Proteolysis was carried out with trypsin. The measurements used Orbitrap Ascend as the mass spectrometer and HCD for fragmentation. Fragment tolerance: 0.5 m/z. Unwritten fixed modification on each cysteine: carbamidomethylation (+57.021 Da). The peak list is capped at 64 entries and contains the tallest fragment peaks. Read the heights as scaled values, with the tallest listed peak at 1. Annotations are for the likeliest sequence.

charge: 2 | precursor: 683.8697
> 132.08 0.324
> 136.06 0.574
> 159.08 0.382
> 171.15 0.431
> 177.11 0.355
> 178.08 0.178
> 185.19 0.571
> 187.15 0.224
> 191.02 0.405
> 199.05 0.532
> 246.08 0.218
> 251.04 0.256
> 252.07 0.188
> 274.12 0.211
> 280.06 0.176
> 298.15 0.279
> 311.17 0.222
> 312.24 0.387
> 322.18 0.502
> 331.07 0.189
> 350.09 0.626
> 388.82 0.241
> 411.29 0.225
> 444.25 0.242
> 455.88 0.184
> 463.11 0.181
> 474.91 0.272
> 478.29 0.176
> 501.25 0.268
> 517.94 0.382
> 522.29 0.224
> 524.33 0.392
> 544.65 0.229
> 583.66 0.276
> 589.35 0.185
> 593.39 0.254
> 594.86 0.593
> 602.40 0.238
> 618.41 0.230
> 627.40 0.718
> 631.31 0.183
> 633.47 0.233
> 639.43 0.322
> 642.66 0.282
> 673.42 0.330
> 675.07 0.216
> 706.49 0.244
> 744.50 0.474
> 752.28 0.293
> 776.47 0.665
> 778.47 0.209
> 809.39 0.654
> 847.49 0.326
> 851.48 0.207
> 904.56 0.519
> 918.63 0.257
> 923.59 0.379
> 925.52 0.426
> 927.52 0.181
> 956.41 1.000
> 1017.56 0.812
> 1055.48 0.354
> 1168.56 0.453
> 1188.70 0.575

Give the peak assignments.
- 185.19: y1
- 411.29: y3
- 524.33: y4
- 639.43: y5
- 776.47: y6
- 388.82: y6++
- 923.59: y7
- 627.40: y10++
- 444.25: b4
- 956.41: b8
- 298.15: b3-H2O or y2
- 675.07: precursor-H2O++

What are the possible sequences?
LSDQFHDILIR(+10.01)
Reliability: 98%

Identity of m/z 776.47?
Assignment for m/z 776.47: y6, i.e. the last 6 residues (HDILIR), charge 1+.

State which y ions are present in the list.
y1, y3, y4, y5, y6, y7 and y10.

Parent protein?
Programmed cell death protein 6 (PDCD6, O75340), residues 126 to 136.

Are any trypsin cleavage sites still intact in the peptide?
No missed sites.